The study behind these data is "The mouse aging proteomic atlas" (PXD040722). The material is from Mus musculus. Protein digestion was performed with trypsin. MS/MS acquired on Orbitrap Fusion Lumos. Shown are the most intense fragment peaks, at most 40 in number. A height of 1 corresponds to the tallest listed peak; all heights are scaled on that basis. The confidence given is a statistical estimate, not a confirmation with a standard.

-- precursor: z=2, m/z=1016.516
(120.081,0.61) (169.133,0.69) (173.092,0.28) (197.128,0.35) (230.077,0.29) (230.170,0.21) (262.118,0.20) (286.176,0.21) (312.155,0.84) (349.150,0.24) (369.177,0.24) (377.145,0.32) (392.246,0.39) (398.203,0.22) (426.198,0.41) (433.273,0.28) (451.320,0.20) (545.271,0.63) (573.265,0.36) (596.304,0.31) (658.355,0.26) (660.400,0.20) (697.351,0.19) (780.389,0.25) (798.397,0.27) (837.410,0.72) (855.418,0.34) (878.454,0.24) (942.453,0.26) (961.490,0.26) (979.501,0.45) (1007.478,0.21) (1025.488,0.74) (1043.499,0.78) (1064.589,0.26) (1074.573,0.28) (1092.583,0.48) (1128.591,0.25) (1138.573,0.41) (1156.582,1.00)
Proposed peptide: [TMTpro]-SGM[Oxidation]TTGSTLPVDGGFLAT (confidence 90%)
Calculated mass: 2031.0155 Da
Matched intensity: 79%
Backbone bonds with an ion: 8 of 17
Protein: L-xylulose reductase (Dcxr, Q91X52)
Residues: 227-244
Species: Mus musculus
Precursor neutral mass: 2031.017 Da
Residues whose order the peaks leave open: G2-M3, P10-T18
Interpreted peaks: b9 1156.582, internal-PVD 312.155, b8 1043.499, b8-H2O 1025.488, b6-H2O 837.410, internal-PV-CO 169.133, Imm-F 120.081, b9-CH4SO 1092.583, b8-CH4SO 979.501, internal-PVDGG 426.198, b9-H2O 1138.573, b1 392.246, internal-PVDGGF 573.265, internal-PV 197.128, b6 855.418, internal-DGGF 377.145, b3 596.304, internal-DGG 230.077, y2-H2O 173.092, b5 798.397, b7 942.453, b5-H2O 780.389, a9 1128.591, internal-PVDG 369.177, b7-CH4SO 878.454, y3-H2O 286.176, internal-GGF 262.118, b4 697.351